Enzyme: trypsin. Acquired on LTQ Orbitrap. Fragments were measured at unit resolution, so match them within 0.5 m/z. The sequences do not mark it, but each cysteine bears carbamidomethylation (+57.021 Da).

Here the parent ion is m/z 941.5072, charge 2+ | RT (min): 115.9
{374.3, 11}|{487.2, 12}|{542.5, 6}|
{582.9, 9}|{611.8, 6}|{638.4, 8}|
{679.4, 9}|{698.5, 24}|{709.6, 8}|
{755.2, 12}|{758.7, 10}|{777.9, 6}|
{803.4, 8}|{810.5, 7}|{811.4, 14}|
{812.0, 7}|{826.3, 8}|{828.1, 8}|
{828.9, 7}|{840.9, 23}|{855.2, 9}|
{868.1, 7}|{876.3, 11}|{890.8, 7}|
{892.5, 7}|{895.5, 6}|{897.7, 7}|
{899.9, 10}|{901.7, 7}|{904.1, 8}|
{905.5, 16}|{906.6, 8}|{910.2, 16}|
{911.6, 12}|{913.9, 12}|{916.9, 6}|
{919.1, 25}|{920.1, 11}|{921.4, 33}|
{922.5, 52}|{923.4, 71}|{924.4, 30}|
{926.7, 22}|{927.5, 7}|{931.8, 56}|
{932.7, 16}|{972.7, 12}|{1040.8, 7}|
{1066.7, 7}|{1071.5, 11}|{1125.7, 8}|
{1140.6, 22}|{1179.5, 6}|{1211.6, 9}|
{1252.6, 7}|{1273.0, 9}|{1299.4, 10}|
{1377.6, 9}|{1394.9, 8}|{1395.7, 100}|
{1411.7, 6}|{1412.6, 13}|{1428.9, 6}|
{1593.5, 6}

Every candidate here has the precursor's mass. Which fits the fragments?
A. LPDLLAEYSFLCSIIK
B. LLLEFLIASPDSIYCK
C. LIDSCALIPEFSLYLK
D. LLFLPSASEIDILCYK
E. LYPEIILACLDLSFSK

Final answer: D, LLFLPSASEIDILCYK. Per candidate, the matched b and y ions number 0 for A, 6 for B, 3 for C, 14 for D and 5 for E.

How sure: confident, 99%
Labelled peaks: 811.4 is y6; 924.4 is y7 +I; 1140.6 is y9 +SE; 1211.6 is y10 +A; 1395.7 is y12 +PS; 698.5 is y12++; 374.3 is b3 +LLF; 487.2 is b4 +L; 1071.5 is b10; 1412.6 is b13 +DIL; 1377.6 is y12-H2O